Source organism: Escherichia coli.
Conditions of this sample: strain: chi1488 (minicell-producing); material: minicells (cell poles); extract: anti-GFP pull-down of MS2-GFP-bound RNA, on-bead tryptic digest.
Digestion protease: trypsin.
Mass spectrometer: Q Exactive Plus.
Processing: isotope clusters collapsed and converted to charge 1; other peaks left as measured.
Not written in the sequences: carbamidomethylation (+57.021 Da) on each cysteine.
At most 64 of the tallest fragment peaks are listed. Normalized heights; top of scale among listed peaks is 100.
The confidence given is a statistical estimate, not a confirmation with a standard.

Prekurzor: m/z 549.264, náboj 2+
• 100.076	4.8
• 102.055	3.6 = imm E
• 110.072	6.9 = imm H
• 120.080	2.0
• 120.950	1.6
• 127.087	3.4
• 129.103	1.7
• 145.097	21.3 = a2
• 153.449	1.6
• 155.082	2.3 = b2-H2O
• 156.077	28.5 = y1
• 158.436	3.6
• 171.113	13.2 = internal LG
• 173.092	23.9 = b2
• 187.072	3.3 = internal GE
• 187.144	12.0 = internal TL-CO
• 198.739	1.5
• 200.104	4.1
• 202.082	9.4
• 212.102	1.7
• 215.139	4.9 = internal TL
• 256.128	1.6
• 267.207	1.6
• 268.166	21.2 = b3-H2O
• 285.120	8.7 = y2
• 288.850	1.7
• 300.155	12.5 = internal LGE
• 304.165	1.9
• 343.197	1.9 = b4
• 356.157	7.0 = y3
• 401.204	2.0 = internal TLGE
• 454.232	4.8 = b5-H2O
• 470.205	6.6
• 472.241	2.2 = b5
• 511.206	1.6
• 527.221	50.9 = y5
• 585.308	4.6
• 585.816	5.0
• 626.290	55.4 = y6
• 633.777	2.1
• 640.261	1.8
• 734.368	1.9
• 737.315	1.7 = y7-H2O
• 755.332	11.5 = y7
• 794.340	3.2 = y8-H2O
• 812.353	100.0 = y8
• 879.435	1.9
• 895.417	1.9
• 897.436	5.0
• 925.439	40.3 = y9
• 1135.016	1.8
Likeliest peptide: ATLGEVGNAEH
Assignment confidence: 99%
PTMs: none
Theoretical neutral mass: 1096.5149 Da
Intensity explained: 85%
Source protein: Large ribosomal subunit protein uL2 (rplB, P60424)
Organism: Escherichia coli
Termini: one end was not made by the enzyme